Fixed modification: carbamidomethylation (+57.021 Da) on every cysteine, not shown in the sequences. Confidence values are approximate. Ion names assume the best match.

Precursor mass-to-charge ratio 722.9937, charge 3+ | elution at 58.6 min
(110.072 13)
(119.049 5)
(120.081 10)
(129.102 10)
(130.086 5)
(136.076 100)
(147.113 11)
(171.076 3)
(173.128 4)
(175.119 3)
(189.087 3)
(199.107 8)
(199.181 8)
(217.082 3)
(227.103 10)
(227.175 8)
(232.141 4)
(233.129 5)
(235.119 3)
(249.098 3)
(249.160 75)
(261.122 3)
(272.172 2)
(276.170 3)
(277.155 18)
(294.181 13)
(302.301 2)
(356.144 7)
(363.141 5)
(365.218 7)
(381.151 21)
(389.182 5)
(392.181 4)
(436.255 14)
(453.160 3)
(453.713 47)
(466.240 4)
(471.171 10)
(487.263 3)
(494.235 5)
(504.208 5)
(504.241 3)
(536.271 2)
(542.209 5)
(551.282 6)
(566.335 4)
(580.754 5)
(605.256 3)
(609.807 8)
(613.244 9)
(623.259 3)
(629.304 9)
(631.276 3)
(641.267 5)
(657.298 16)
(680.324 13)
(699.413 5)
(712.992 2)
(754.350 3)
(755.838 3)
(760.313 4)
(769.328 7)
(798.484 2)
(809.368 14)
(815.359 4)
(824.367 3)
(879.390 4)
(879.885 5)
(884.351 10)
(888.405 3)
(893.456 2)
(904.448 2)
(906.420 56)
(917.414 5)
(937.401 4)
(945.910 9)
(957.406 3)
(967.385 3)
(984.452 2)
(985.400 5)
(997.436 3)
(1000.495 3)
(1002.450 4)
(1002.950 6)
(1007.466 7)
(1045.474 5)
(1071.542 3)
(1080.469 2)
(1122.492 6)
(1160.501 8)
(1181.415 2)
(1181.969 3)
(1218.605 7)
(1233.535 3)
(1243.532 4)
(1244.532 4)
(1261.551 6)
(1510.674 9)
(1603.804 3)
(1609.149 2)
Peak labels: y1 = 147.113 | y2 = 294.181 | y3 = 365.218 | y4 = 436.255 | y5 = 551.282 | y6 = 680.324 | y7 = 809.368 | y8 = 906.420 | y8(2+) = 453.713 | y9 = 1007.466 | y9(2+) = 504.241 | y10 = 1122.492 | y13 = 1510.674 | y13(2+) = 755.838 | y14(2+) = 824.367 | y16(2+) = 945.910 | y17(2+) = 1002.450 | b2 = 277.155 | b3 = 392.181 | b5 = 657.298 | b6 = 754.350 | b7 = 917.414 | b8 = 1045.474 | b9 = 1160.501 | b9(2+) = 580.754 | b10 = 1261.551 | b10(2+) = 631.276 | b16(2+) = 937.401 | y1-H2O = 129.102 | y1-NH3 = 130.086 | y2-H2O = 276.170 | y11-NH3 = 1233.535 | y14-H2O(2+) = 815.359 | y15-H2O(2+) = 879.390 | y15-NH3(2+) = 879.885 | b10-H2O = 1243.532 | b10-NH3 = 1244.532 | a2 = 249.160 | a5 = 629.304 | int(DT-CO) = 189.087 | int(TP) = 199.107 | int(DT) = 217.082 | int(PE) = 227.103 | int(PY-CO) = 233.129 | int(HP) = 235.119 | int(PY) = 261.122 | int(PEE) = 356.144 | int(DQH) = 381.151 | int(PYQ) = 389.182 | int(PEED) = 471.171 | int(LDQH) = 494.235 | int(PYQD) = 504.208 | int(PEEDA) = 542.209 | int(PYQDT) = 605.256 | int(PEEDAA) = 613.244 | imm(H) = 110.072 | imm(F) = 120.081 | imm(Y) = 136.076 | y17(2+) 13C = 1002.950
ID: YLDQHPYQDTPEEDAAFK (near certain, 99%)
Modifications: none
Chemical formula: C97H135N23O34
Matched intensity: 81%
Bonds covered: 17 of 17
Protein: Peptidyl-prolyl cis-trans isomerase D (A0A0F7SIT2)
Position in protein: 252-269
Protein's organism: Phaffia rhodozyma
Neutral mass: 2165.959 Da
Order taken from the database: none

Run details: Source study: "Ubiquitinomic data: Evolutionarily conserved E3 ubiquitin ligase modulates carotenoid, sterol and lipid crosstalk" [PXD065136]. The sample comes from Phaffia rhodozyma. The sample: strain: CBS 6938; material: cells; time: 12 h culture; extract: K-ε-GG ubiquitin remnant peptide enrichment. The protease used was trypsin. These are HCD spectra acquired on Q Exactive HF-X.